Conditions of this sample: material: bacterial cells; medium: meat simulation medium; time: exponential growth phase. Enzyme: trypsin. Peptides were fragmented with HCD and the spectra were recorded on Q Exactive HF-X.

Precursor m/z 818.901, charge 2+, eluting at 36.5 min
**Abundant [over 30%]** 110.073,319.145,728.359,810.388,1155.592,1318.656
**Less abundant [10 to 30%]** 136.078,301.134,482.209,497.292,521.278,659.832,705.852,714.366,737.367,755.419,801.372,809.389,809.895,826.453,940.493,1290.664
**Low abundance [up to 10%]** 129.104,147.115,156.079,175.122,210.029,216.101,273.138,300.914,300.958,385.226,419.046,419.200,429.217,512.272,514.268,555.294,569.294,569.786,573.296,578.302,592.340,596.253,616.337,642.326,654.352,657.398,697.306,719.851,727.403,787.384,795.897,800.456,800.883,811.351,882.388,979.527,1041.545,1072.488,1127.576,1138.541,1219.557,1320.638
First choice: RVEEQLANTNYHY (99%)
Calculated monoisotopic mass: 1635.7641 Da; Measured neutral mass: 1635.787 Da; Stretches of unproven order: R1-E3
Assigned peaks: 319.15 -> y2; 482.21 -> y3; 596.25 -> y4; 697.31 -> y5; 811.35 -> y6; 882.39 -> y7; 385.23 -> b3; 514.27 -> b4; 642.33 -> b5; 755.42 -> b6; 826.45 -> b7; 940.49 -> b8; 1041.55 -> b9; 521.28 -> b9^2; 1155.59 -> b10; 578.30 -> b10^2; 1318.66 -> b11; 659.83 -> b11^2; 728.36 -> b12^2; 301.13 -> y2-H2O; 512.27 -> b9-H2O^2; 569.29 -> b10-H2O^2; 569.79 -> b10-NH3^2; 719.85 -> b12-NH3^2; 1290.66 -> a11; 809.90 -> precursor-H2O^2; 810.39 -> precursor-NH3^2; 216.10 -> internal-NT; 110.07 -> imm(H); 136.08 -> imm(Y)